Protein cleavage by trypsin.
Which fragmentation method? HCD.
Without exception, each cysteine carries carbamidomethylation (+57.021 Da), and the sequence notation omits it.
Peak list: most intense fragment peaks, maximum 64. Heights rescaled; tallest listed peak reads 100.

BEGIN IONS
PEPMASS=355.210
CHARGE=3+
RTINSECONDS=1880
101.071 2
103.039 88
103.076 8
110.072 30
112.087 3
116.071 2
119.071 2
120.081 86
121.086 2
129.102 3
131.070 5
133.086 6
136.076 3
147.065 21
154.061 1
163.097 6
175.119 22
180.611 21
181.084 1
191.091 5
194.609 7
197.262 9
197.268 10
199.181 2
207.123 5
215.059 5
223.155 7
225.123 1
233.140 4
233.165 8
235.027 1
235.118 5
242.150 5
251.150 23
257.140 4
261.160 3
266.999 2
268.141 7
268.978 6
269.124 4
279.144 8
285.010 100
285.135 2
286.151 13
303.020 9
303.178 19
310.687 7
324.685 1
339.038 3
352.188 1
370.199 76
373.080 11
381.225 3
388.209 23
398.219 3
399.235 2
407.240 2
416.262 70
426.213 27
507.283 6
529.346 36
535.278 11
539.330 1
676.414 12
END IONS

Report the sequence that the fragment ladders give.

The 3+ precursor ion, m/z 355.210, has neutral mass 1062.608 Da.

y-ion ladder, read starting at the C-terminus, from H2O plus a proton (19.018):
y1 175.119: +156.101 = R
y2 303.178: +128.059 = Q
y3 416.262: +113.084 = L/I
y4 529.346: +113.084 = L/I
y5 676.414: +147.068 = F
From the last y ion to the intact peptide (MH+): 387.20 = unidentified residues

b ladder (N-terminus first), start = proton (1.007):
b2 251.150: +250.143 = a mass that would fit H + L/I
b3 388.209: +137.059 = H
b4 535.278: +147.069 = F

Putting the steps together: [250.143]HFLLQR. This is not a full sequence. Any L could be I.

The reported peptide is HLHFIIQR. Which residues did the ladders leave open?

HL weighs 250.143, for the gap of 250.143.
Calculated mass 1062.609 Da; observed 1062.608 Da.

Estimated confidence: 0.99
Ion assignments: immonium Q at 101.071, immonium H at 110.072, immonium R-NH3 at 112.087, immonium F at 120.081, immonium F isotope at 121.086, y1 at 175.119, b3++ at 194.609, a2 at 223.155, b2-H2O at 233.140, int FI-CO at 233.165, int IQ at 242.150, b2 at 251.150, int HF-CO at 257.140, int FI at 261.160, b4++ at 268.141, int HF at 285.135, y2-NH3 at 286.151, y2 at 303.178, b5++ at 324.685, b3-H2O at 370.199, b6++ at 381.225, b3 at 388.209, int LHF at 398.219, y3-NH3 at 399.235, y6++ at 407.240, y3 at 416.262, a4 at 507.283, y4 at 529.346, b4 at 535.278, y5 at 676.414